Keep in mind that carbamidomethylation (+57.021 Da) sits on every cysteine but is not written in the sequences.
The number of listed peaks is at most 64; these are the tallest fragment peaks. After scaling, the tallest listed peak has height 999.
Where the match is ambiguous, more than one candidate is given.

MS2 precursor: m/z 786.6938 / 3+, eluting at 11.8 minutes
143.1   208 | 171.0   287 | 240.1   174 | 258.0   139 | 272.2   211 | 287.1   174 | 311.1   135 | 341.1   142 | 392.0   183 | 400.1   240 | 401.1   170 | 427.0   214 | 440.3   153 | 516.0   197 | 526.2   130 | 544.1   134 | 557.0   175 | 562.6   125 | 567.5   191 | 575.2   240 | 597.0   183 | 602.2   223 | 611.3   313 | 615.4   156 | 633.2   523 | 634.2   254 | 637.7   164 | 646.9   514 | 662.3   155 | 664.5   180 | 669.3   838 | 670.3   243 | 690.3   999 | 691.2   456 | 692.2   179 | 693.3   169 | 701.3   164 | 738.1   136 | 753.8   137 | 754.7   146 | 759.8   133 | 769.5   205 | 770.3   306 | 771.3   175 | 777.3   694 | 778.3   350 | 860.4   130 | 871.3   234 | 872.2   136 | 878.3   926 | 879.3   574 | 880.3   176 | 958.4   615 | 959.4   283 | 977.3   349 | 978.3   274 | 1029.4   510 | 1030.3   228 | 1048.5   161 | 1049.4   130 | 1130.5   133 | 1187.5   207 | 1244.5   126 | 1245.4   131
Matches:
#1 SSSGGAGASTGSGTSSAAVTSGPGSGSTK [90%]
Modifications: none
Molecular formula: C90H152N30O44
Theoretical neutral mass: 2357.0579 Da
Precursor mass error: +0.7 ppm
Backbone bonds with an ion: 11 of 28
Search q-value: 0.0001
Source protein: Homeotic protein female sterile (fs(1)h, P13709)
Position in protein: 167-195
Organism: Drosophila melanogaster
Observed mass: 2357.060 Da
Order not fixed by the main ion series: S1-A8, T10-G11, S12-A17, P23-G24, G26-K29
Fragment matches:
143.1   208 unassigned | 171.0   287 unassigned | 240.1   174 y5(2+) | 258.0   139 unassigned | 272.2   211 unassigned | 287.1   174 unassigned | 311.1   135 unassigned | 341.1   142 unassigned | 392.0   183 y4 | 400.1   240 unassigned | 401.1   170 unassigned | 427.0   214 unassigned | 440.3   153 unassigned | 516.0   197 unassigned | 526.2   130 unassigned | 544.1   134 unassigned | 557.0   175 unassigned | 562.6   125 unassigned | 567.5   191 unassigned | 575.2   240 b8 | 597.0   183 unassigned | 602.2   223 unassigned | 611.3   313 b16-H2O(2+) | 615.4   156 unassigned | 633.2   523 y7 | 634.2   254 unassigned | 637.7   164 unassigned | 646.9   514 b17-H2O(2+) | 662.3   155 b9 | 664.5   180 unassigned | 669.3   838 unassigned | 670.3   243 unassigned | 690.3   999 y8 | 691.2   456 unassigned | 692.2   179 unassigned | 693.3   169 unassigned | 701.3   164 unassigned | 738.1   136 unassigned | 753.8   137 unassigned | 754.7   146 unassigned | 759.8   133 unassigned | 769.5   205 unassigned | 770.3   306 y18(2+) | 771.3   175 unassigned | 777.3   694 y9 | 778.3   350 y9 13C | 860.4   130 y10-H2O | 871.3   234 unassigned | 872.2   136 unassigned | 878.3   926 y10 | 879.3   574 y10 13C | 880.3   176 unassigned | 958.4   615 unassigned | 959.4   283 unassigned | 977.3   349 y11 | 978.3   274 y11 13C | 1029.4   510 unassigned | 1030.3   228 unassigned | 1048.5   161 y12 | 1049.4   130 y12 13C | 1130.5   133 unassigned | 1187.5   207 unassigned | 1244.5   126 unassigned | 1245.4   131 unassigned

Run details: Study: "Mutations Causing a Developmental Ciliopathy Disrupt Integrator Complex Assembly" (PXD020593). Species listed for the study: Drosophila melanogaster and Homo sapiens. Protein cleavage by trypsin. Data were collected on Orbitrap Fusion. Fragment masses are of low resolution, good to about 0.5 m/z.